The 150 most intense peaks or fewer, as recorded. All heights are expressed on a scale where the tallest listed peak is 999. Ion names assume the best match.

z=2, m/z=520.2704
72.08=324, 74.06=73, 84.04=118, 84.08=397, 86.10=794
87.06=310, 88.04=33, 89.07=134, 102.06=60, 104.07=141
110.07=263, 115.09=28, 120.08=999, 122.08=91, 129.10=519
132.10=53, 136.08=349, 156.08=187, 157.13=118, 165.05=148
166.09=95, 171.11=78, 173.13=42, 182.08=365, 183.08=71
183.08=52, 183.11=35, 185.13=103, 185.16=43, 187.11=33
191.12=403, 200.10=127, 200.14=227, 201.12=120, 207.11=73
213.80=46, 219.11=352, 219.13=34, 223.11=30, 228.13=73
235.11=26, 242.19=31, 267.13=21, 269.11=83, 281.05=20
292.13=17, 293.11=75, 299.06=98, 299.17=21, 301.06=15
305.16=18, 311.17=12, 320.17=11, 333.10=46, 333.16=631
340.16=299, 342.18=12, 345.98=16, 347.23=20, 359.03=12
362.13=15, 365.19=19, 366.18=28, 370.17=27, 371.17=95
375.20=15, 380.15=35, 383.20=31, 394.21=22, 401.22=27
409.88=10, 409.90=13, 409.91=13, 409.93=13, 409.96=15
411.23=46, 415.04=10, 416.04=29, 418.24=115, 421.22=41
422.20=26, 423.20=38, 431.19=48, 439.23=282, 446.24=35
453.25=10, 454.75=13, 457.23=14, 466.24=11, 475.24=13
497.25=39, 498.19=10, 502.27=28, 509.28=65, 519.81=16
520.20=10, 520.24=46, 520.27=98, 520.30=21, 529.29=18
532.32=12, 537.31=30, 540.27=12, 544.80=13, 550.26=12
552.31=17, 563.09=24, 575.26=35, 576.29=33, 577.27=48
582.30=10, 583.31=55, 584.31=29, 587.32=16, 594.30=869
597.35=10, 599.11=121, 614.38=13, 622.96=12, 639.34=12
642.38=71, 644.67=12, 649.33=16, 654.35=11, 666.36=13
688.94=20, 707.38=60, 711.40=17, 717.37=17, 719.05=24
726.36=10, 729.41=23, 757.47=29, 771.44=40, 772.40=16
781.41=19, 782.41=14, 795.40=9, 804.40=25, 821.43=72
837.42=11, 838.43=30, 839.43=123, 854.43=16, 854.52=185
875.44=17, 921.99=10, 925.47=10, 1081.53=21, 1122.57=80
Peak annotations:
| m/z | ion |
|---|---|
| 72.08 | immonium V |
| 84.04 | immonium Q-NH3 |
| 86.10 | immonium L/I |
| 87.06 | immonium N |
| 110.07 | immonium H |
| 120.08 | immonium F |
| 156.08 | y1 |
| 191.12 | a2 |
| 200.14 | internal NL-CO |
| 219.11 | b2 |
| 228.13 | internal NL |
| 299.17 | internal ANL |
| 305.16 | a3 |
| 333.16 | b3 |
| 340.16 | internal PNQ |
| 342.18 | internal NQV |
| 365.19 | y3-H2O |
| 366.18 | y3-NH3 |
| 383.20 | y3 |
| 418.24 | a4 |
| 439.23 | internal NLPN |
| 446.24 | b4 |
| 453.25 | internal LPNQ |
| 497.25 | y4 |
| 577.27 | y5-NH3 |
| 594.30 | y5 |
| 707.38 | y6 |
| 804.40 | y7-NH3 |
| 821.43 | y7 |
| 875.44 | y8-NH3 |
Proposed peptide: FANLPNQVH
Confidence in the match: very strong, 99%
PTMs: none | Chemical formula: C47H70N14O13 | Error: +1.5 ppm | Explained intensity: 52% | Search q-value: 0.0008 | From protein: Septin-2 (SEPTIN2, Q15019) | Location: 20-28 | Organism: Homo sapiens | Residues whose order the peaks leave open: F1-A2, Q7-V8

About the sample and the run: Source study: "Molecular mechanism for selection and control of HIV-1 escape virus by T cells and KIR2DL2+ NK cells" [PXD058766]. Species listed for the study: Homo sapiens and Human immunodeficiency virus 1. Sample conditions: strain: CD4.221-C*12:02; material: B lymphoblastoid cells; treatment: HIV-1 NL4-3 PolV472A infection; genotype: virus Pol V472A mutant; time: 3 days post infection; extract: HLA class I peptides (W6/32 immunoprecipitation); fraction: odd fraction pool. No digest: the peptides were measured without adding a protease. The instrument used was Q Exactive HF.